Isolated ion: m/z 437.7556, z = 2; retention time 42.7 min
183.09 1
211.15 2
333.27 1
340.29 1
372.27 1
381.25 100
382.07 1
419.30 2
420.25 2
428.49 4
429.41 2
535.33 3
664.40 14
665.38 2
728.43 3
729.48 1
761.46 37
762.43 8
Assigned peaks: y4 at 535.33; y5 at 664.40; y6 at 761.46; y6^2 at 381.25; b2 at 211.15; b6 at 728.43; y5+i at 665.38; b6+i at 729.48; y6+i at 762.43
Putative IDs:
- IPEFLQK (98%)
Modifications: none | Elemental formula: C42H67N9O11 | Intensity explained: 91% | Bond coverage: 4 of 6 | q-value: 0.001 | Order taken from the database: F4-Q6

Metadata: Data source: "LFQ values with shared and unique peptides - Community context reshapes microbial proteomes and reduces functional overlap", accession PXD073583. Enzymatic digestion was performed using trypsin. Precursors were fragmented using CID. Expect fragment mass errors of up to 0.5 m/z.